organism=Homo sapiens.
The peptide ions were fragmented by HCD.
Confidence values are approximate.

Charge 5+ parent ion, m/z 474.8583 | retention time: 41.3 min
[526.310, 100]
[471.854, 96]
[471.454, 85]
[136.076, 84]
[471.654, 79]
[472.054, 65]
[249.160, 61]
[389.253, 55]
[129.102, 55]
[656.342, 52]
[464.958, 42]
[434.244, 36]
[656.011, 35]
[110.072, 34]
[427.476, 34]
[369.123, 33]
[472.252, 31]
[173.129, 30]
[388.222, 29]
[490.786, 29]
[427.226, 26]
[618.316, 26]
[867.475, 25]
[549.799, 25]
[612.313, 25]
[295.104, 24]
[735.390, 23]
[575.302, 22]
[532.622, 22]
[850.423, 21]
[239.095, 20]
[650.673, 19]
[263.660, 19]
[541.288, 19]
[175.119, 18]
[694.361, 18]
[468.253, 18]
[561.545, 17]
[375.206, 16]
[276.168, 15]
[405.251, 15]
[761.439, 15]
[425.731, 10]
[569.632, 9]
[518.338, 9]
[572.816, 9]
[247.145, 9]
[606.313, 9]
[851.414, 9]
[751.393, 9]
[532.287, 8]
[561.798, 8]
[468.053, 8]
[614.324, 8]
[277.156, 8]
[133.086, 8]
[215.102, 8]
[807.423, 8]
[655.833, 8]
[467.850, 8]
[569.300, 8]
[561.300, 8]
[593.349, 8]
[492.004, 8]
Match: KYLLEEKGHEYINNIHLTR
Estimated confidence: 99%
Elemental formula: C107H168N30O31; Bond coverage: 12 of 18; From protein: Baculoviral IAP repeat-containing protein 8 (BIRC8, Q96P09); Residues the ladder does not order: K1-L3, K7-H9, N13-I15
Peaks accounted for: 110.072: H immonium, 136.076: Y immonium, 175.119: y1, 249.160: internal-YL-CO, 263.660: y4 2+, 276.168: y2, 277.156: internal-YL, 388.222: b3-NH3, 389.253: y3, 405.251: b3, 425.731: y7-NH3 2+, 434.244: y7 2+, 471.454: parent-NH3 5+, 471.654: parent-NH3 5+ isotope, 471.854: parent-NH3 5+ 2nd isotope, 472.054: parent-NH3 5+ 3rd isotope, 490.786: y8 2+, 518.338: b4, 526.310: y4, 532.287: y13 3+, 541.288: b9-NH3 2+, 549.799: b9 2+, 575.302: y14 3+, 614.324: b10 2+, 618.316: y15 3+, 656.011: y16 3+, 656.342: y16 3+ isotope, 867.475: y7